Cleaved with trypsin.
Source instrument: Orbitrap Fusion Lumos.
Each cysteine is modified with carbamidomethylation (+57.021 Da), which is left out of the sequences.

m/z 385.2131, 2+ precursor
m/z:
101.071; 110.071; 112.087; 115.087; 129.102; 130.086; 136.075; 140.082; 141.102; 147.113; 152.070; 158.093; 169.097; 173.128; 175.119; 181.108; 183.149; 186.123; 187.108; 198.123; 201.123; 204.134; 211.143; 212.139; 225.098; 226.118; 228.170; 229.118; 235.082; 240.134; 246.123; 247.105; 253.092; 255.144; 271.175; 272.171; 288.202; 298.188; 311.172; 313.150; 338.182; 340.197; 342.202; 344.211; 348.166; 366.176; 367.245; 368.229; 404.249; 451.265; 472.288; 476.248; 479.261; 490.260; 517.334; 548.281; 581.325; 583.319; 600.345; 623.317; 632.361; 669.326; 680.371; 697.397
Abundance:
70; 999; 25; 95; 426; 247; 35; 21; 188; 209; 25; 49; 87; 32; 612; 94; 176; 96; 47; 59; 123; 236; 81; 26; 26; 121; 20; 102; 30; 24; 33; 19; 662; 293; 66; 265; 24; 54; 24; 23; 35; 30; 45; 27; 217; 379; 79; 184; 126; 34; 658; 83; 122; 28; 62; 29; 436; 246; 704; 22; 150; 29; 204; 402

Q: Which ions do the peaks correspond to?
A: 110.071 = imm(H) | 129.102 = y1-H2O | 130.086 = y1-NH3 | 147.113 = y1 | 186.123 = y2-H2O | 187.108 = y2-NH3 | 204.134 = y2 | 225.098 = a2 | 235.082 = b2-H2O | 240.134 = b4²⁺ | 253.092 = b2 | 338.182 = a3 | 342.202 = internal DIL | 348.166 = b3-H2O | 366.176 = b3 | 404.249 = y4 | 451.265 = a4 | 479.261 = b4 | 517.334 = y5 | 548.281 = b5-H2O | 623.317 = b6 | 632.361 = y6

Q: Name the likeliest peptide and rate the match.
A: HDILSGK, almost certain, 99%

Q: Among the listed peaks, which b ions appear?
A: b2, b3, b4 and b6.

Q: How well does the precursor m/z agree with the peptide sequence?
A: The calculated m/z comes out at 385.2138, for an error of -1.8 ppm.

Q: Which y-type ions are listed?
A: y1, y2, y4, y5 and y6.